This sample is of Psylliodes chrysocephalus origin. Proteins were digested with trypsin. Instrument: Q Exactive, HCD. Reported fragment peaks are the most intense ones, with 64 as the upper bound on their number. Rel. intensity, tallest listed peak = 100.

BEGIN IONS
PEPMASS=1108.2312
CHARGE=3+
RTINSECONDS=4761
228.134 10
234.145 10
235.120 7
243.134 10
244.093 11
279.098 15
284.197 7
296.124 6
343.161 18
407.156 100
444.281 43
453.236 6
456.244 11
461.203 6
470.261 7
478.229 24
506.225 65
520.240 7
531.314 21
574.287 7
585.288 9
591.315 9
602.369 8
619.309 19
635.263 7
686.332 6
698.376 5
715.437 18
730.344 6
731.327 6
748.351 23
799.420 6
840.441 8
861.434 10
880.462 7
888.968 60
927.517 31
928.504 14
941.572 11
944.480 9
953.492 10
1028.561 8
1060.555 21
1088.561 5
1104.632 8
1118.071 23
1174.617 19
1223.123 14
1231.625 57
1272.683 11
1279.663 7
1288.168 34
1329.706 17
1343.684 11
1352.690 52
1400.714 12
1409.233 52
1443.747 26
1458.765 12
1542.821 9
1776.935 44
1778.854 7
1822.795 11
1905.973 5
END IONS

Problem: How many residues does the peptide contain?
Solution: 30 residues.

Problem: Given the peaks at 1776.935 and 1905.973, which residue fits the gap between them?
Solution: Gap 129.038: glutamate (E), residue mass 129.043.

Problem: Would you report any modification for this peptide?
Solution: Modifications to report: none.

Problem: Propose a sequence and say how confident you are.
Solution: YDQVIEINLDTLEPHVNGPFTPDLASPISK
Conf.: high, 99%

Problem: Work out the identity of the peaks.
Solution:
  407.156 b3
  506.225 b4
  888.968 y17²⁺
  1231.625 y23²⁺
  1352.690 y25²⁺
  1409.233 y26²⁺
  1776.935 y17
  444.281 y4
  1288.168 y24²⁺
  927.517 y9
  1443.747 y14
  478.229 a4
  1118.071 y21²⁺
  748.351 b6
  1060.555 y20²⁺
  531.314 y5
  619.309 b5
  1174.617 y22²⁺
  343.161 internal-DQV
  715.437 y7
  1329.706 y13
  279.098 b2
  1223.123 y23-NH3²⁺
  1458.765 y27²⁺
  456.244 internal-DQVI
  1343.684 y25-H2O²⁺
  1272.683 y12
  244.093 internal-DQ
  953.492 y18²⁺
  228.134 internal-QV
  234.145 y2
  861.434 b7
  243.134 internal-IE
  1542.821 y15
  591.315 a5
  944.480 y18-H2O²⁺
  840.441 y16²⁺
  1028.561 y10
  470.261 internal-QVIE
  1279.663 y24-NH3²⁺
  235.120 internal-PH
  880.462 y17-NH3²⁺
  731.327 b6-NH3
  730.344 b6-H2O
  461.203 internal-FTPD
  1088.561 b9
  1905.973 y18

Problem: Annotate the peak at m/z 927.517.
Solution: m/z 927.517, ion y9, the last 9 residues (PDLASPISK), charge 1+.